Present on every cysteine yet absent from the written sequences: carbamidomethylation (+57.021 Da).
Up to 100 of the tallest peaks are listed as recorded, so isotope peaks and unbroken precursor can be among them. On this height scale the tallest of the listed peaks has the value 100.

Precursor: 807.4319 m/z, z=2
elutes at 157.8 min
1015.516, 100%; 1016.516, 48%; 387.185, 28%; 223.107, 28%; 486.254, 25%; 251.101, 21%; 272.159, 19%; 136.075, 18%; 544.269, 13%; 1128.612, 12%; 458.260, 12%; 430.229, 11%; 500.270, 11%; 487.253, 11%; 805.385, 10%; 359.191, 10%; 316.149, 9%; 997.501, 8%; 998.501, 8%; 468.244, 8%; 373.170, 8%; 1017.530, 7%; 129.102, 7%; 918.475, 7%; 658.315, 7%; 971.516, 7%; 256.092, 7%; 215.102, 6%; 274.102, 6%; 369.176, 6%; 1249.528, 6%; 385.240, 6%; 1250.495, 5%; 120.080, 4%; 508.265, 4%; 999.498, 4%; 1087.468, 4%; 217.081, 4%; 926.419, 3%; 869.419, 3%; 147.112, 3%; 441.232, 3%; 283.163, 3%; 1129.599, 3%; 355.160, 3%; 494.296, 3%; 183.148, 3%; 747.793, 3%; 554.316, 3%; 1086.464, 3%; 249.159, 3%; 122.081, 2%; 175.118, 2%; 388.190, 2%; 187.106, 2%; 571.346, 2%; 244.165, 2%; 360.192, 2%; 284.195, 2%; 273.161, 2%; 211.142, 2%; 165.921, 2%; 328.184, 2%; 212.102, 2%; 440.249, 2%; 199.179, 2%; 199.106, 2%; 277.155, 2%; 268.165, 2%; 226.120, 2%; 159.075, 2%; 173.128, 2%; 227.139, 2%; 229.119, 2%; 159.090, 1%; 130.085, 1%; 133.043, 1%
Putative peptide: VDTGLIPLFNGGPGEK (confidence 0.99)
Mods: none | Molecular formula: C73H116N18O23 | Theoretical neutral mass: 1612.8461 Da | Error: +2.0 ppm | Share of listed intensity explained: 69% | Bonds covered: 11 of 15 | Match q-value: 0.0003 | Measured neutral mass: 1612.849 Da | Order taken from the database: V1-D2, P13-E15
Fragment ions: imm(F) 120.080, y1-H2O 129.102, y1-NH3 130.085, y1 147.112, int. TG 159.075, int. IP-CO 183.148, a2 187.106, int. IP 211.142, int. GGP 212.102, b2 215.102, int. DT 217.081, int. DTG-H2O 256.092, int. TGL 272.159, int. TGL isotope 273.161, int. DTG 274.102, int. GLI 284.195, b3 316.149, b4-H2O 355.160, b4 373.170, int. TGLI 385.240, int. DTGL 387.185, int. DTGL isotope 388.190, y4 430.229, a5 458.260, b5-H2O 468.244, b5 486.254, b5 isotope 487.253, y10^2+ 508.265, y6 544.269, y7 658.315, y8 805.385, y9 918.475, y10-H2O 997.501, y10-H2O isotope 998.501, y10-H2O 2nd isotope 999.498, y10 1015.516, y10 isotope 1016.516, y11 1128.612

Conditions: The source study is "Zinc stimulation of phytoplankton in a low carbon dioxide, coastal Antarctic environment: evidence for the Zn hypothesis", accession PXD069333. Experimental condition: organism: marine phytoplankton community (marine metagenome); material: seawater particulate biomass on GFF filter; setting: coastal Antarctic surface ocean, shipboard incubation; treatment: iron + zinc. Digested with trypsin. The data come from Orbitrap Fusion.